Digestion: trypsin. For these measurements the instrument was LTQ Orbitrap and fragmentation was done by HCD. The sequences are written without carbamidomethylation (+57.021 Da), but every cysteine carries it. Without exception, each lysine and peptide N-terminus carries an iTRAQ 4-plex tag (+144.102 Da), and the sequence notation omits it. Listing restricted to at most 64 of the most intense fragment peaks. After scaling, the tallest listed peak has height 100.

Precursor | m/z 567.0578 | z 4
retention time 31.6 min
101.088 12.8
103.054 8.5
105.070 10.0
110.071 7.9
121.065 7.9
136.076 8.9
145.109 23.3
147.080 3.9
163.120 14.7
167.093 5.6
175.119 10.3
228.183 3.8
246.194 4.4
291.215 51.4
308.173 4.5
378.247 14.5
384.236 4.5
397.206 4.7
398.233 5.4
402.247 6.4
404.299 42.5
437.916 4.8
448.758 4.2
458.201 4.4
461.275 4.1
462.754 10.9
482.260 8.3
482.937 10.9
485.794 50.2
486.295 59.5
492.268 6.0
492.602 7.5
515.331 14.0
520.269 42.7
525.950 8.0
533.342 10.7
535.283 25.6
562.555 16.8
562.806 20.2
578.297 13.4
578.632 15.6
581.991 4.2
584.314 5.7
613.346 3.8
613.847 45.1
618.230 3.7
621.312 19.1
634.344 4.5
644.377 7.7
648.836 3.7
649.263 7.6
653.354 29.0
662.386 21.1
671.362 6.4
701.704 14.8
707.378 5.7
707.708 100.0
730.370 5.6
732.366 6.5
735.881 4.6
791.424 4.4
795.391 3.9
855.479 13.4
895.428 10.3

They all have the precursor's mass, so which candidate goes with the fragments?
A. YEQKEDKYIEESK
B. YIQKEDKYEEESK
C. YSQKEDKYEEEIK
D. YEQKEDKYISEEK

Answer: C

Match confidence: near certain
Interpreted peaks:
- y1, 291.22
- y2, 404.30
- y3, 533.34
- y4, 662.39
- y5, 791.42
- y7++, 613.85
- y8++, 671.36
- y9++, 735.88
- y12+++, 653.35
- b1, 308.17
- b4++, 398.23
- b5++, 462.75
- b6++, 520.27
- b7+++, 437.92
- b8+++, 492.27
- b9+++, 535.28
- b10+++, 578.30
- b11+++, 621.31
- y3-H2O, 515.33
- y4-H2O, 644.38
- precursor-H2O++++, 562.56
- precursor-NH3++++, 562.81
- int. KE-H2O, 384.24
- int. KE, 402.25
- immonium Y, 136.08
- tag ion, 145.11
- b8+++ isotope, 492.60
- b10+++ isotope, 578.63